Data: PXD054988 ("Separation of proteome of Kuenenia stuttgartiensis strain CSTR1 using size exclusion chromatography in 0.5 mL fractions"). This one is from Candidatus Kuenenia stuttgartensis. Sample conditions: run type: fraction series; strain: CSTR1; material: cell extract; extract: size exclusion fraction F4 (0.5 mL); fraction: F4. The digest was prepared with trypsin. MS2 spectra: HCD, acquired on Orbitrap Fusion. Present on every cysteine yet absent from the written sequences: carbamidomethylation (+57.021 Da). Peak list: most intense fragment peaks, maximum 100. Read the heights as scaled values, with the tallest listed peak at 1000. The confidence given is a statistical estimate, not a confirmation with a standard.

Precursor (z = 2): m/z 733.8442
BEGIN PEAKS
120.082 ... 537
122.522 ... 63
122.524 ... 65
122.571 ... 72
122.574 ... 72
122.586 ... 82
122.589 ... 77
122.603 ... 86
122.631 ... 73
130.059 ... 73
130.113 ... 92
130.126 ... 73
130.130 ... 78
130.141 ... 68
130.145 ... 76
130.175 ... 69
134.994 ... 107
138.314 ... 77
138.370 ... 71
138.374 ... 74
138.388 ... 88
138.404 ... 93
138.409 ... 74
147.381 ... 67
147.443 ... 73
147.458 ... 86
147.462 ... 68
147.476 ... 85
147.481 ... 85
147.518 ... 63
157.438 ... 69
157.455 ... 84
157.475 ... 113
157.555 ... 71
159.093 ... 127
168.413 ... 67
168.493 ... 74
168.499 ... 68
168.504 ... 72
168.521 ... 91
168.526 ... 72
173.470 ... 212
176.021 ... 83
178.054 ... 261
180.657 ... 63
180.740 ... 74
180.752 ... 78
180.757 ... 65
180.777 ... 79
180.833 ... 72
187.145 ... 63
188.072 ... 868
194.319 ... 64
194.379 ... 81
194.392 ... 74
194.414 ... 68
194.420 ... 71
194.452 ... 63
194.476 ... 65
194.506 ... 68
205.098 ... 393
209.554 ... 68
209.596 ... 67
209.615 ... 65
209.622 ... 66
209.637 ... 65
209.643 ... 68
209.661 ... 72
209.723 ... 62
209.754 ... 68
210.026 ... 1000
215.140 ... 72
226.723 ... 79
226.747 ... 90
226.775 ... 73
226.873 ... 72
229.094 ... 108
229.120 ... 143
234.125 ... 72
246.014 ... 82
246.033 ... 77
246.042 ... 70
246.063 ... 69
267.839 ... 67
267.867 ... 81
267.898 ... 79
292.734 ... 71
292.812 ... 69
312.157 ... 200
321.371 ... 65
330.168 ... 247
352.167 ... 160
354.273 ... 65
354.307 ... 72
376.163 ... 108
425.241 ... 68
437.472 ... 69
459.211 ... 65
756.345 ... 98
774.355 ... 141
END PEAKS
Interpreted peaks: 205.098 y1 +W, 352.167 y2 +F, 229.120 b2 +LD, 330.168 b3 +T, 774.355 b7, 312.157 b3-18, 425.241 b4-18, 756.345 b7-18, 120.082 immonium F, 159.093 immonium W
Candidate sequences:
  LDTLESDINNFW: 90%
Chemical formula: C66H95N15O23
Mass error: +0.9 ppm
Bond coverage: 5 of 11
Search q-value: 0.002
Residues the ladder does not order: L1-D2, L4-D7, I8-N10